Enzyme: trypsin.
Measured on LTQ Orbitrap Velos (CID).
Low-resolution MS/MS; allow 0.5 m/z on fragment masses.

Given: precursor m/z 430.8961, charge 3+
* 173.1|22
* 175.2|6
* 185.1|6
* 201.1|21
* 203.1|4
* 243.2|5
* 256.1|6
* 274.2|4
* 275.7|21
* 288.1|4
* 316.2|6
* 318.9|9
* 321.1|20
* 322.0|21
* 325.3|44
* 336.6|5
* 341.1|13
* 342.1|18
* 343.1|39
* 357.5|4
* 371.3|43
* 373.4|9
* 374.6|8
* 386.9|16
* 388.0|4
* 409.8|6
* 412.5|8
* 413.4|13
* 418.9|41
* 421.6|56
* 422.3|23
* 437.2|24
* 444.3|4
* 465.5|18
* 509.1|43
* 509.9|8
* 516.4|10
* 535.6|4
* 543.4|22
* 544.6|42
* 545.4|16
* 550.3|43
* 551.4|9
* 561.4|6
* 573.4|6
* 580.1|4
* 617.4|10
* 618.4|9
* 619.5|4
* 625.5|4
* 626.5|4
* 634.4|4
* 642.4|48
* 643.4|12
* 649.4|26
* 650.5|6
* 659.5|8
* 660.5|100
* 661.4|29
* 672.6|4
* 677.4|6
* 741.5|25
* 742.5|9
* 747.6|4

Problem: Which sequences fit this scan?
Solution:
#1 KAEDVVVLDM(+15.99)R: firm, 99%

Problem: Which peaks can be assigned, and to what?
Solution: 175.2 y(1); 275.7 y(4)++; 322.0 b(6)++; 325.3 y(5)++; 371.3 b(7)++; 418.9 b(8)-H2O++; 437.2 y(3); 444.3 b(4); 543.4 b(5); 550.3 y(4); 551.4 y(4) isotope; 642.4 b(6); 643.4 b(6) isotope; 649.4 y(5); 650.5 y(5) isotope; 741.5 b(7); 742.5 b(7) isotope

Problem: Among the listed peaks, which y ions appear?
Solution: y1, y3, y4 and y5.